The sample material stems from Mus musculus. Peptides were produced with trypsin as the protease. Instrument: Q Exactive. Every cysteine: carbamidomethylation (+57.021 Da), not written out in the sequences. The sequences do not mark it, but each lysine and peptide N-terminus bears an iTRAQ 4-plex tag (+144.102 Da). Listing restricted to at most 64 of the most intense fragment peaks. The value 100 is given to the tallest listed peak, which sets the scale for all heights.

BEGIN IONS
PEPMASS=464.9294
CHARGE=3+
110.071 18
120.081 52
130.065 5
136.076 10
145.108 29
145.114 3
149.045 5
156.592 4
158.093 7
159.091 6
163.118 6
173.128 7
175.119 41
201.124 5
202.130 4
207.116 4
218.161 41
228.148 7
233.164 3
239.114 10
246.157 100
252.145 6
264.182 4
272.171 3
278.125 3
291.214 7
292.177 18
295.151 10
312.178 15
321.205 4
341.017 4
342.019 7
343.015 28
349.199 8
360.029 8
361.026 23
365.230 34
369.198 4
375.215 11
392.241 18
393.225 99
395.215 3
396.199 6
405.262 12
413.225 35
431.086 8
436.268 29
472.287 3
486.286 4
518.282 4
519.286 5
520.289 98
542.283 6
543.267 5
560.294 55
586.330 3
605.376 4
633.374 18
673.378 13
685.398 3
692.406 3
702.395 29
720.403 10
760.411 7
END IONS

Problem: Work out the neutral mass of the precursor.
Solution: Computed: 1391.766 Da. Method: (m/z − 1.00728) × 3.

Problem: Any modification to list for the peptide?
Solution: No.

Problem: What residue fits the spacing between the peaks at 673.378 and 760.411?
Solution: Gap of 87.033 observed, consistent with residue mass 87.032 for serine (S).

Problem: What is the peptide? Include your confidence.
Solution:
1. FLDLSLFTHR | very high

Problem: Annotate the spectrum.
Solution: 520.29 (b3); 560.29 (y4); 120.08 (imm F); 175.12 (y1); 413.23 (y3); 145.11 (tag ion); 702.40 (b5-H2O); 110.07 (imm H); 633.37 (b4); 292.18 (b1); 312.18 (y2); 673.38 (y5); 405.26 (b2); 295.15 (y2-NH3); 720.40 (b5); 239.11 (TH internal); 158.09 (y1-NH3); 173.13 (LS-CO internal); 760.41 (y6); 542.28 (y4-H2O); 396.20 (y3-NH3); 201.12 (LS internal); 543.27 (y4-NH3); 264.18 (a1); 207.12 (y3(2+)); 605.38 (a4); 156.59 (y2(2+)); 395.22 (y3-H2O); 692.41 (a5)

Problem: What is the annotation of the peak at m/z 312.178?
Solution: The ion y2 accounts for m/z 312.178: the last 2 residues (HR), charge 1+.

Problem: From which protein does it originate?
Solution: Monocarboxylate transporter 1 (Slc16a1, P53986), residues 245 to 254.

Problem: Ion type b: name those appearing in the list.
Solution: b1, b2, b3, b4 and b5.